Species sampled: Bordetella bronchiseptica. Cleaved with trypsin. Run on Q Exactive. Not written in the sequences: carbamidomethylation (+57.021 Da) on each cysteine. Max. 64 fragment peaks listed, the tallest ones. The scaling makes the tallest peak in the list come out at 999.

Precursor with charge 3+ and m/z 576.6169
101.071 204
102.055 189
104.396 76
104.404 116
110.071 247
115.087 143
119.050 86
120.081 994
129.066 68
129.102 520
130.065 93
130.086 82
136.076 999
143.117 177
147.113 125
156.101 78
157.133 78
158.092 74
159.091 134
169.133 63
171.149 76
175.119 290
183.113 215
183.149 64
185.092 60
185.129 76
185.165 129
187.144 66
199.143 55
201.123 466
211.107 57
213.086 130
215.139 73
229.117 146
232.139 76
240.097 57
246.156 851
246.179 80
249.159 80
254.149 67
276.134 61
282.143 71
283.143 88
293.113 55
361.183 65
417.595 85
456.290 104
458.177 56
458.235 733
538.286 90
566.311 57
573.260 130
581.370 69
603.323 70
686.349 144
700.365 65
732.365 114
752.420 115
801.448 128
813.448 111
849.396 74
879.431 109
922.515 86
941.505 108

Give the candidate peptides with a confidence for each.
{"KAFQQEFYLDPDAR": "99%"}

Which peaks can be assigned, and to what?
101.071 -> immonium Q; 102.055 -> immonium E; 120.081 -> immonium F; 136.076 -> immonium Y; 158.092 -> y1-NH3; 175.119 -> y1; 183.113 -> b2-NH3; 185.092 -> DP-CO internal; 201.123 -> LD-CO internal; 213.086 -> DP internal; 229.117 -> LD internal; 246.156 -> y2; 276.134 -> FQ internal; 361.183 -> y3; 458.235 -> y4; 573.260 -> y5; 603.323 -> b5; 686.349 -> y6; 732.365 -> b6; 879.431 -> b7
Probably mixed in: VIQIDEPAIR, charge 2, m/z 577.33; its peaks: 456.290 -> y4; 700.365 -> y6; 813.448 -> y7; 941.505 -> y8